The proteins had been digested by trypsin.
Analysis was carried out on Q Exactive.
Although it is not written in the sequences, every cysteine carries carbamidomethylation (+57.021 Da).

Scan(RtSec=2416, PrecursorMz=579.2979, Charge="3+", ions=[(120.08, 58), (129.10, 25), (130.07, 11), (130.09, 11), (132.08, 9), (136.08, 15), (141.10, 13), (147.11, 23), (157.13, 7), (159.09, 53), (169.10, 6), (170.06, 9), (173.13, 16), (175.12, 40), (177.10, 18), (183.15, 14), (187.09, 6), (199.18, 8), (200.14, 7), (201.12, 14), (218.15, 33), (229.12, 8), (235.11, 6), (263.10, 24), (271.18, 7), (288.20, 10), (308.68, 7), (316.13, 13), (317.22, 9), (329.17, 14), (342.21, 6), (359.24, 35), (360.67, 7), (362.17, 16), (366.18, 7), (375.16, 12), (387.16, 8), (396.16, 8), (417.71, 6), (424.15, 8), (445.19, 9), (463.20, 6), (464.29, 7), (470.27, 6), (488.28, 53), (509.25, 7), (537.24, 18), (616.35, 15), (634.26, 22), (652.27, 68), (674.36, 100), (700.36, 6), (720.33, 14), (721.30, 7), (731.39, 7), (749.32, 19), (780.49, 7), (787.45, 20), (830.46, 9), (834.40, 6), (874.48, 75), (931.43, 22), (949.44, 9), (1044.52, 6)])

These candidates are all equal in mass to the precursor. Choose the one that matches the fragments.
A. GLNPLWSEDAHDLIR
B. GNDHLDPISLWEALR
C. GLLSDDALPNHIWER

Answer: B (GNDHLDPISLWEALR).

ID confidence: very strong
Marked peaks: 159.09 (imm(W)); 173.13 (internal IS-CO); 175.12 (y1); 201.12 (internal IS); 229.12 (internal LD); 271.18 (y2-NH3); 288.20 (y2); 316.13 (internal WE); 329.17 (y5-NH3²⁺); 342.21 (y3-NH3); 359.24 (y3); 366.18 (internal DHL); 375.16 (b7²⁺); 387.16 (internal WEA); 396.16 (a4); 424.15 (b4); 470.27 (y4-H2O); 488.28 (y4); 509.25 (a5); 537.24 (b5); 634.26 (b6-H2O); 652.27 (b6); 674.36 (y5); 749.32 (b7); 787.45 (y6); 874.48 (y7); 931.43 (b9-H2O); 949.44 (b9); 1044.52 (b10-H2O)